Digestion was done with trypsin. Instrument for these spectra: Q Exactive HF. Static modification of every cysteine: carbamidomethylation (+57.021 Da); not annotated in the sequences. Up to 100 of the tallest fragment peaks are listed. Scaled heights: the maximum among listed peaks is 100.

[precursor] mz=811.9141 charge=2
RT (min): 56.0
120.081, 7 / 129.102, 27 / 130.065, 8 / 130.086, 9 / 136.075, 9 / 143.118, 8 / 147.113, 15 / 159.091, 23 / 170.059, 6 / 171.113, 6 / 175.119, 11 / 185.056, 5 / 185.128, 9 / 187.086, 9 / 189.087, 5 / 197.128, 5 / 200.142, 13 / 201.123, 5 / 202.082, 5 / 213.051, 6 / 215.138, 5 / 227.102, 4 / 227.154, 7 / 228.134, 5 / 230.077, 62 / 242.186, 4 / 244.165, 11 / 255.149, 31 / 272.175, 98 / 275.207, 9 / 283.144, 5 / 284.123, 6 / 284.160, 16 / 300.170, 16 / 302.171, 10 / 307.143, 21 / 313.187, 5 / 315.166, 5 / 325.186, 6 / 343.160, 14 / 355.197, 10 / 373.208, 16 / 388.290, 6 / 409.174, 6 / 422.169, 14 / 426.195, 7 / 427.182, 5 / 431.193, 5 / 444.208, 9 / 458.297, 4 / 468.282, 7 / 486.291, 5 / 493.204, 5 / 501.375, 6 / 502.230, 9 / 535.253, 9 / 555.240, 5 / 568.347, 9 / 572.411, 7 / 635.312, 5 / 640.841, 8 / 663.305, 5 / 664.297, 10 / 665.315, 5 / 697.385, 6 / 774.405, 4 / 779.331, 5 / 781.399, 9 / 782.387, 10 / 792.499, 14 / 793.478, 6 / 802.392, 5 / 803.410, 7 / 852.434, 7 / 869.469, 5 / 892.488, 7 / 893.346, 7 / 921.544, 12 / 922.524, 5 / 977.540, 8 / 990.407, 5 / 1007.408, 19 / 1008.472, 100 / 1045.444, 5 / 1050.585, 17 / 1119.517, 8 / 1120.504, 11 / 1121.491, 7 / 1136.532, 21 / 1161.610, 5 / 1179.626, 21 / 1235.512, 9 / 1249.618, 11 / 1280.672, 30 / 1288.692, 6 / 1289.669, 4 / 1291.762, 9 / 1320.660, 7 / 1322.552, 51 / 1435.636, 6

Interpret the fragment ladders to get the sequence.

With a charge of 2+, the precursor at m/z 811.9141 amounts to 1621.814 Da as a neutral molecule.

Starting from water plus a proton (19.018), the y series reads from the C-terminus:
y1 147.113: +128.095 = K
y2 275.207: +128.094 = K
y3 388.290: +113.083 = L/I
y4 501.375: +113.085 = L/I
y5 572.411: +71.036 = A
y7 792.499: +220.088 = a gap that may be G + Y (this step gives no order)
y8 921.544: +129.045 = E
y9 1050.585: +129.041 = E
y10 1179.626: +129.041 = E
y11 1280.672: +101.046 = T
What is left from the last y ion to MH+: 342.15 = a gap, not read here

Take a proton (1.007) as the start and read the b series from the N-terminus:
b2 230.077: +229.070 = a gap that may be D + N (this step gives no order)
b3 343.160: +113.083 = L/I
b4 444.208: +101.048 = T

These singly charged ions give only part of the sequence: [229.070]LTEEE[220.088]ALLKK. Leu and Ile weigh the same, so both are written L.

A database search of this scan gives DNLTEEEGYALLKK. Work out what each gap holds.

- DN: calculated 229.070, observed 229.070
- GY: calculated 220.085, observed 220.088
Calculated mass 1621.820 Da; observed 1621.814 Da.

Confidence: 99%
Fragment annotation: 147.113 y1+, 275.207 y2+, 388.290 y3+, 501.375 y4+, 572.411 y5+, 792.499 y7+, 921.544 y8+, 1050.585 y9+, 1179.626 y10+, 1280.672 y11+, 640.841 y11++, 697.385 y12++, 230.077 b2+, 343.160 b3+, 444.208 b4+, 129.102 y1-H2O+, 130.086 y1-NH3+, 1161.610 y10-H2O+, 213.051 b2-NH3+, 426.195 b4-H2O+, 427.182 b4-NH3+, 555.240 b5-H2O+, 202.082 a2+, 315.166 a3+, 803.410 parent-NH3++, 136.075 imm(Y)